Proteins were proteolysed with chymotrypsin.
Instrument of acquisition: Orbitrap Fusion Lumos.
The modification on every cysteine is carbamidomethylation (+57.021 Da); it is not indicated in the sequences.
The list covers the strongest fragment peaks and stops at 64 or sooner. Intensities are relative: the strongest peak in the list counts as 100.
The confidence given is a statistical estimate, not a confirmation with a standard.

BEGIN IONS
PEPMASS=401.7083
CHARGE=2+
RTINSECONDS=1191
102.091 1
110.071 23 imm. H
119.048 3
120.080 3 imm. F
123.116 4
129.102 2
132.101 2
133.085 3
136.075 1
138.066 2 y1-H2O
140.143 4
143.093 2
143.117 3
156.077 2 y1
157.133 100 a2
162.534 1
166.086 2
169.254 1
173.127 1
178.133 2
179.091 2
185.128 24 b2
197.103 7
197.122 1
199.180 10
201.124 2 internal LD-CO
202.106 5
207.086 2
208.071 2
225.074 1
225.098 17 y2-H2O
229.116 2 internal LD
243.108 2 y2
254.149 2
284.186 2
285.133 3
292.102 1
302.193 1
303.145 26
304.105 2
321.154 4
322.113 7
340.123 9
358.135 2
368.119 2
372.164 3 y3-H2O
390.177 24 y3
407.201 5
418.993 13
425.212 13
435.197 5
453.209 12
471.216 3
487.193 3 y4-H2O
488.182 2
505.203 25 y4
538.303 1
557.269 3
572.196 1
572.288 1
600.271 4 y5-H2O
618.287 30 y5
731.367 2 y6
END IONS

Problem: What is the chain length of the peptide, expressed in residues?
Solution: 7 residues.

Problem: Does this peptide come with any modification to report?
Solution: None to report.

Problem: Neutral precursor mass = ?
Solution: 801.402 Da = 2 × (m/z − 1.00728).

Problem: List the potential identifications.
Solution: AILDFSH
Confidence: fairly confident
Also possible: ALIDSHF, doubtful

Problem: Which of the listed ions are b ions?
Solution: b2.

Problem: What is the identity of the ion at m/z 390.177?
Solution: The ion at m/z 390.177 is y3, corresponding to the last 3 residues (FSH), charge 1+.